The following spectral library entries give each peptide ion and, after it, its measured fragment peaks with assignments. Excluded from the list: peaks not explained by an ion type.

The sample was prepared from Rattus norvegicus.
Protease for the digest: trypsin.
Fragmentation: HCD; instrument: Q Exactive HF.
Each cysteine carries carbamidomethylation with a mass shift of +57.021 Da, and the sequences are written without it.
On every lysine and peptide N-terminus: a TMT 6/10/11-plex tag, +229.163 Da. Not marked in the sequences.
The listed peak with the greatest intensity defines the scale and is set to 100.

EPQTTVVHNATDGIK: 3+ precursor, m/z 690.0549
(110.072 100)(immonium H) (230.170 36)(cleaved tag) (237.134 7)(int(VH)) (252.110 19)(int(HN))
(359.213 32)(b1) (376.276 52)(y1) (489.359 8)(y2) (534.286 7)(y8-NH3++)
(542.802 33)(y8++) (546.383 72)(y3) (561.312 34)(b8++) (584.322 8)(b3)
(592.331 6)(y9++) (618.335 48)(b9++) (653.852 26)(b10++) (661.413 33)(y4)
(684.047 15)(precursor-H2O+++) (684.381 35)(precursor-NH3+++) (685.370 11)(b4) (695.371 5)(b11-H2O++)
(761.889 15)(b12++) (762.461 49)(y5) (768.411 15)(b5-H2O) (786.419 31)(b5)
(790.406 6)(b13++) (833.494 50)(y6) (855.478 11)(y14++) (867.476 5)(b6-H2O)
(885.490 54)(b6) (930.518 9)(y7-NH3) (947.538 57)(y7) (984.558 77)(b7)
(1084.597 20)(y8) (1183.659 7)(y9)
ID confidence: 99%

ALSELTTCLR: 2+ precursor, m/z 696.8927
(112.087 9)(immonium R-NH3) (133.043 9)(immonium C(cam)) (175.119 54)(y1) (230.171 100)(cleaved tag)
(273.211 14)(a1) (288.202 8)(y2) (301.207 30)(b1) (414.292 14)(b2)
(630.368 17)(b4) (687.888 14)(precursor-H2O++) (743.452 14)(b5) (763.411 10)(y6)
(844.500 11)(b6) (979.496 17)(y8) (1092.563 18)(y9) (1105.590 8)(b8)
ID confidence: 99%

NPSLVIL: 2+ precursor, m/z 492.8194
(132.102 14)(y1) (230.169 20)(cleaved tag) (245.187 25)(y2) (344.213 17)(b1)
(510.288 12)(b3-H2O) (528.300 22)(b3) (613.392 12)(a4) (623.374 7)(b4-H2O)
(641.383 100)(b4) (712.454 8)(a5) (740.452 67)(b5) (853.531 6)(b6)
ID confidence: 85%
Runners-up: NPSLVLL 10%

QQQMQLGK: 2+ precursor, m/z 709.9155
(230.171 100)(cleaved tag) (330.236 9)(a1) (358.229 33)(b1) (376.276 51)(y1)
(433.299 27)(y2) (486.291 22)(b2) (546.385 18)(y3) (586.346 9)(a3)
(614.349 17)(b3) (674.447 11)(y4) (700.907 9)(precursor-H2O++) (701.403 43)(precursor-NH3++)
(745.399 15)(b4) (805.481 15)(y5) (873.445 22)(b5) (933.542 10)(y6)
(986.533 14)(b6) (1061.593 22)(y7)
ID confidence: 99%